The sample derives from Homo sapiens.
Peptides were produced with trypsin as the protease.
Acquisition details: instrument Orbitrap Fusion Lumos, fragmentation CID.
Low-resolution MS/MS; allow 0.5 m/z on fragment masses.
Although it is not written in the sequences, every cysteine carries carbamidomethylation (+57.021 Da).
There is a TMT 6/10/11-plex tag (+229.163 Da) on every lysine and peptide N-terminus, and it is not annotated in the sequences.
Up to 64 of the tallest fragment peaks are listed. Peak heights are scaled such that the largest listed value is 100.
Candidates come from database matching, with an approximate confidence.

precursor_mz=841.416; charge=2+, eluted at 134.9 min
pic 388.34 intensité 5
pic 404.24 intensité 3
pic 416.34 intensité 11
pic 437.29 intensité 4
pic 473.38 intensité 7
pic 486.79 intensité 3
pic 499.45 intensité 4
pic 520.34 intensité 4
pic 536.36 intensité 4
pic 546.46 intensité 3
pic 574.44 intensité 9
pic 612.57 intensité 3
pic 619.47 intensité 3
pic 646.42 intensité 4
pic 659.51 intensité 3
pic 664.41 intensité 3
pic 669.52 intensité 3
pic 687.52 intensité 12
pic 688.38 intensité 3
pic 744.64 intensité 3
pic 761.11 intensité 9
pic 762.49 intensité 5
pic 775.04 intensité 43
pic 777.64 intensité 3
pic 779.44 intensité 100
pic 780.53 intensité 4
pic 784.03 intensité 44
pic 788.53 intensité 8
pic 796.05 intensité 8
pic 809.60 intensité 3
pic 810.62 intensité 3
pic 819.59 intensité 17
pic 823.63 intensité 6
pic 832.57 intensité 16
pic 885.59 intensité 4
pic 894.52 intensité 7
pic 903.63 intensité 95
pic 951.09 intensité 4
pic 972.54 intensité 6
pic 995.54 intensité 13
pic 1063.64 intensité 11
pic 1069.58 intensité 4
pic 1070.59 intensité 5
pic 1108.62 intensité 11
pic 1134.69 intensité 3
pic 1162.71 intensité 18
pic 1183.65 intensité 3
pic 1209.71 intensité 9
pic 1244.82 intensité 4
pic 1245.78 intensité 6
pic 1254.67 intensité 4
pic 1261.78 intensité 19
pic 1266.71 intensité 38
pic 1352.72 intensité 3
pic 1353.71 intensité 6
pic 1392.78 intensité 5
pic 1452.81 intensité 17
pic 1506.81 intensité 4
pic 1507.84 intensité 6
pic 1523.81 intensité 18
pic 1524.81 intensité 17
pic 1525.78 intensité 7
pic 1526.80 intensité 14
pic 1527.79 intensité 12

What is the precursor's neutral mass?
It comes to 1680.817 Da, via (m/z − 1.00728) × 2.

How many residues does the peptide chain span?
12 amino acid residues.

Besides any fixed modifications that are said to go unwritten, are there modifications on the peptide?
No.

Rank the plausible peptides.
WGTLTDCVVMRD 99%

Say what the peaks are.
a1 = 388.34, y3-NH3 = 404.24, b1 = 416.34, b2 = 473.38, y4 = 520.34, a3 = 546.46, b3 = 574.44, y5 = 619.47, a4 = 659.51, b4-H2O = 669.52, b4 = 687.52, b4 iso1 = 688.38, y6-NH3 = 762.49, b11 2+ = 775.04, y6 = 779.44, y6 iso1 = 780.53, b5 = 788.53, precursor-H2O 2+ = 832.57, b6-H2O = 885.59, y7 = 894.52, b6 = 903.63, y8 = 995.54, b7 = 1063.64, y9 = 1108.62, a8 = 1134.69, b8 = 1162.71, y10 = 1209.71, b9 = 1261.78, y11 = 1266.71, b10 = 1392.78

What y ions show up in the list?
y4, y5, y6, y7, y8, y9, y10 and y11.

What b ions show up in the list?
b1, b2, b3, b4, b5, b6, b7, b8, b9, b10 and b11.

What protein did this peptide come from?
Heterogeneous nuclear ribonucleoprotein A1 (HNRNPA1, P09651), residues 37 to 48; number of other genes with the same peptide: 3.

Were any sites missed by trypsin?
Yes; the enzyme missed 1, after R11.